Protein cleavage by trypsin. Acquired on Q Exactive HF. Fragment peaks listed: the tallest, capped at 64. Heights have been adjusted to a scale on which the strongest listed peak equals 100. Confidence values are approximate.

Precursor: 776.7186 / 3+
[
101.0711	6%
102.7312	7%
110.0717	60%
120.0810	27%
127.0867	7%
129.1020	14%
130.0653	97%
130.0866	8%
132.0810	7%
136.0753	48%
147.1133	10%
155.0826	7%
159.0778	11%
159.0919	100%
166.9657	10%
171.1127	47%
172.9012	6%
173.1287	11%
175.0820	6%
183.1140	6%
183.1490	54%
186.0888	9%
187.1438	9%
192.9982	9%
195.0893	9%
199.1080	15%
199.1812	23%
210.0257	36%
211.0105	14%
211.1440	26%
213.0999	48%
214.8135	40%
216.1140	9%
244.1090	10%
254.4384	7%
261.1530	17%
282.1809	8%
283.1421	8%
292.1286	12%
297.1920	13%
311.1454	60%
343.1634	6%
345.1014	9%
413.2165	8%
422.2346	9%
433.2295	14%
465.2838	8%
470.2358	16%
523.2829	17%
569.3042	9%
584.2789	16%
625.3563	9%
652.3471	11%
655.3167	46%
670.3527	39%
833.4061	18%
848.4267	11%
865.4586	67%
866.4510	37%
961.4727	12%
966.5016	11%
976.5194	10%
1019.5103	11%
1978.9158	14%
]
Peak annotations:
213.0999	y_2+
413.2165	y_4+
470.2358	y_5+
584.2789	y_6+
655.3167	y_7+
865.4586	y_9+
433.2295	y_9++
966.5016	y_10+
199.1080	b_2+
523.2829	b_6+
670.3527	b_7+
833.4061	b_8+
961.4727	b_9+
195.0893	y_2-H2O+
848.4267	y_9-NH3+
1019.5103	y_11-H2O+
652.3471	b_7-H2O+
171.1127	a_2+
159.0778	internal SA
183.1490	internal PI-CO
186.0888	internal QG
211.1440	internal PI
216.1140	internal GW-CO
244.1090	internal GW
282.1809	internal PIA
292.1286	internal YQ
569.3042	internal PPAGVF
101.0711	imm. Q
110.0717	imm. H
120.0810	imm. F
136.0753	imm. Y
159.0919	imm. W
Peptide call: TPPAGVFYQGWSATPIANGSLGH
Chance of being right: 99%
Mods: none; Formula: C107H154N28O31; Calculated monoisotopic mass: 2327.1335 Da; Precursor mass error: +0.2 ppm; Matched intensity: 60%; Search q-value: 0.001